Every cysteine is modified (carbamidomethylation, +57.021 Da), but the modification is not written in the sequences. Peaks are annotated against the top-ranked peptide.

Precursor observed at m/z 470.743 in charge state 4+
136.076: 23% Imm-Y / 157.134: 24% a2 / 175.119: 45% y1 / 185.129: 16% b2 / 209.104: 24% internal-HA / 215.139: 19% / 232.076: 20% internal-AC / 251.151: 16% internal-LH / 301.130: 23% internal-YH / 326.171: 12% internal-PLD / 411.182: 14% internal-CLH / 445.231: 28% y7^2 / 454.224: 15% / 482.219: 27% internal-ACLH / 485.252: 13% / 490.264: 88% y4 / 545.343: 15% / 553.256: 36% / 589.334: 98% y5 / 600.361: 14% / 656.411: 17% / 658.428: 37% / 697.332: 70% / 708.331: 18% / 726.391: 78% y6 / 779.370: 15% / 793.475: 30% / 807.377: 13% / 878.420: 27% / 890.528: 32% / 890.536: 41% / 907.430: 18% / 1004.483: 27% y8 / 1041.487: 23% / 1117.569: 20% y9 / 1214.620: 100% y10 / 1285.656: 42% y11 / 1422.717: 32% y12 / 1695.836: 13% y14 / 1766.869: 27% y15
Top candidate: IACLHAPLDYHVSIDR - firm, 99%
Chemical formula: C83H130N24O24S | Share of listed intensity explained: 64% | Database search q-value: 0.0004 | Measured neutral mass: 1878.943 Da

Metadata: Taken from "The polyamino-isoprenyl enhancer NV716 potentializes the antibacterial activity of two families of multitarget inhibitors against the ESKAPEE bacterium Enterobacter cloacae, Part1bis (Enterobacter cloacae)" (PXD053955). The sample originates from Enterobacter cloacae. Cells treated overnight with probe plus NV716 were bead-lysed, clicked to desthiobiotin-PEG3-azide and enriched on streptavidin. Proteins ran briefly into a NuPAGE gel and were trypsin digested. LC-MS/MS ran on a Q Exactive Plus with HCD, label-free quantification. Sample conditions: strain: ATCC 23355; material: cell lysate; extract: streptavidin enrichment of click-labelled proteins. The proteins had been digested by trypsin. Spectra from Q Exactive Plus. Charge deconvolution was applied to those fragments whose charge was readable.